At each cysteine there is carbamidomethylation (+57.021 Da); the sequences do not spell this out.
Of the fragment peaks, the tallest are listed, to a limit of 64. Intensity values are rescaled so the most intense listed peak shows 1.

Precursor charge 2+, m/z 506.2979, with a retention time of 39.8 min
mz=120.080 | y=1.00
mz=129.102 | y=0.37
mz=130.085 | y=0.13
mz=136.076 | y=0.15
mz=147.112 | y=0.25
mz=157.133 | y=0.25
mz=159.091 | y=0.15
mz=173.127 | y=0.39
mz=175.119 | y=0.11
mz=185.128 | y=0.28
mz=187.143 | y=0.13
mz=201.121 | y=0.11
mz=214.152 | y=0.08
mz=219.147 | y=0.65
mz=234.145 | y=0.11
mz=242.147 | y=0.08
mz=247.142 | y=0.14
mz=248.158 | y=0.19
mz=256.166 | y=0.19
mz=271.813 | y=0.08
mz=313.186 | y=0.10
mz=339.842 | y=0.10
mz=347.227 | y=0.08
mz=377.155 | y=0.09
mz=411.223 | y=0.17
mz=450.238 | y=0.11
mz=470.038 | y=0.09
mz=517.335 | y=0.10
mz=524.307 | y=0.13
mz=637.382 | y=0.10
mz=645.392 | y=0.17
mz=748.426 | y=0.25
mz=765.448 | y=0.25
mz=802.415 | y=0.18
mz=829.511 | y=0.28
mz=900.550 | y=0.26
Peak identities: 147.112 -> y1 +K, 248.158 -> y2 +T, 411.223 -> y3 +Y, 524.307 -> y4 +L, 637.382 -> y5 +I, 765.448 -> y6 +Q, 247.142 -> b2 +FV, 129.102 -> y1-H2O, 130.085 -> y1-NH3, 748.426 -> y6-NH3, 219.147 -> a2, 214.152 -> internal QI-CO, 242.147 -> internal QI, 120.080 -> imm F, 136.076 -> imm Y
Proposed sequence: FVQILYTK
Assignment confidence: confident, 99%
Modifications: none
Elemental formula: C50H78N10O12
Calculated mass: 1010.5801 Da
Explained intensity: 54%
Backbone bonds with an ion: 6 of 7
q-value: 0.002
Source protein: Ribosomal RNA-processing protein 12-like conserved domain-containing protein (CELE_Y46E12BL.2, Q965N8)
Residues whose order the peaks leave open: F1-V2

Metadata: Derived from Caenorhabditis elegans. Sample conditions: material: embryos; treatment: heat stress (26 °C); extract: GFP-Trap immunoprecipitation. Protease: trypsin. How were the spectra acquired? On Orbitrap Exploris 480, using HCD.